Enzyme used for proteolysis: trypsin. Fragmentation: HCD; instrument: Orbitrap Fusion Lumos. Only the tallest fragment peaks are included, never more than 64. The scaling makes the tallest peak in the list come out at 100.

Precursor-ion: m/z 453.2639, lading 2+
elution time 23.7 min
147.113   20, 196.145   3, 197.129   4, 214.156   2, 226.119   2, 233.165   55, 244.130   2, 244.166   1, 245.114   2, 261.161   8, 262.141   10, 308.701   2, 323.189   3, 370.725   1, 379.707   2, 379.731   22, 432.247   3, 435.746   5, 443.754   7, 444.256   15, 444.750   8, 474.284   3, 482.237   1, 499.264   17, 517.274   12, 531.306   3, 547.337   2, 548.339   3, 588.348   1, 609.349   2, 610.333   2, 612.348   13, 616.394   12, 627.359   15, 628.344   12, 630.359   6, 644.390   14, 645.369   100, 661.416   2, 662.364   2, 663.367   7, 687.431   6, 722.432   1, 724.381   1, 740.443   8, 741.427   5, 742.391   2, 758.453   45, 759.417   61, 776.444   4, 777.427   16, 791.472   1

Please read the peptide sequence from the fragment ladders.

The 2+ precursor at m/z 453.2639 corresponds to a neutral mass of 904.513 Da.

We read the y series from the C-terminus, starting from water plus a proton (19.018):
y1 147.113: +128.095 = K
y2 262.141: +115.028 = D
y4 432.247: +170.106 = a gap consistent with A + V, or G + L/I
y5 588.348: +156.101 = R
y6 645.369: +57.021 = G
y7 758.453: +113.084 = L/I
Step from the last y ion to MH+: 147.07 = F

b ladder, starting at 1.007 for a proton, read from the N-terminus:
b2 261.161: +260.154 = a gap consistent with F + L/I
b4 474.284: +213.123 = a gap consistent with G + R, or N + V
b5 531.306: +57.022 = G
b6 644.390: +113.084 = L/I
b7 759.417: +115.027 = D
MH+ less water exceeds the last b ion by 128.09, corresponding to K

Spectrum assigned to FLGRGLDK (calc. 904.513 Da). The masses do not tell L from I, so that choice is not read from the ladders.

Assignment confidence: very strong
What each peak is: y1 at 147.113; a2 at 233.165; y2-H2O at 244.130; y2-NH3 at 245.114; b2 at 261.161; y2 at 262.141; y6(2+) at 323.189; y7-H2O(2+) at 370.725; y7(2+) at 379.731; y4 at 432.247; precursor-H2O(2+) at 444.256; precursor-NH3(2+) at 444.750; b4 at 474.284; b5 at 531.306; y5 at 588.348; a6 at 616.394; b6-NH3 at 627.359; y6-NH3 at 628.344; b6 at 644.390; y6 at 645.369; y7-H2O at 740.443; y7-NH3 at 741.427; b7-NH3 at 742.391; y7 at 758.453; b7 at 759.417